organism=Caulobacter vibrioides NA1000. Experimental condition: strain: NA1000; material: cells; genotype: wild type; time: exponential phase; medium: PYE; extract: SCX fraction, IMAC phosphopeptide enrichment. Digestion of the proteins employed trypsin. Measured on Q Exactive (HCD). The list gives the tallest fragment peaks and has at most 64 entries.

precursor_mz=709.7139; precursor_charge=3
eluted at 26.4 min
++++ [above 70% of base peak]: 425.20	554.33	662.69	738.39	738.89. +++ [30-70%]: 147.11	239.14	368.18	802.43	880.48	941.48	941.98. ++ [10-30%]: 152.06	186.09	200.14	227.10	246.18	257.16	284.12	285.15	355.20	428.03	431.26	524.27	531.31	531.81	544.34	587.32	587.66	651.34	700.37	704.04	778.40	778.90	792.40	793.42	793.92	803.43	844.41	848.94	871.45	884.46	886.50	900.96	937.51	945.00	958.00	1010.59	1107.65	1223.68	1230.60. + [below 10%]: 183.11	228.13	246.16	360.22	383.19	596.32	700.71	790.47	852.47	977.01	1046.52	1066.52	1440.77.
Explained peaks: 147.11 [y1 +K]; 246.18 [y2 +V]; 360.22 [y3 +N]; 431.26 [y4 +A]; 544.34 [y5 +I]; 531.31 [y9(2+)]; 738.39 [y13(2+)]; 802.43 [y14(2+) +K]; 880.48 [y16(2+) +GV]; 945.00 [y17(2+) +E]; 662.69 [y18(3+) +P]; 239.14 [b2 +(fo)-LP]; 368.18 [b3 +E]; 425.20 [b4 +G]; 524.27 [b5 +V]; 1066.52 [b10]; 792.40 [b14(2+)]; 848.94 [b15(2+) +I]; 884.46 [b16(2+) +A]; 941.48 [b17(2+) +N]; 793.92 [y14-NH3(2+)]; 803.43 [b8-NH3]; 704.04 [prec-NH3(3+)]; 186.09 [internal-AN]; 227.10 [internal-PE]; 284.12 [internal-PEG]; 285.15 [internal-ANV]; 383.19 [internal-PEGV]; 531.81 [y9(2+) iso1]; 738.89 [y13(2+) iso1]; 941.98 [b17(2+) iso1]
Assignment: (fo)-LPEGVKPAMDRDFVIANVK - 85%; else something unlisted - 15%
Mods: formylation on the N-terminus
Elemental formula: C95H155N25O28S
Precursor mass error: +0.2 ppm
Explained intensity: 66%
Protein: Large ribosomal subunit protein bL25 (rplY, B8GZU9)
Residues: 165-183
Taxon: Caulobacter vibrioides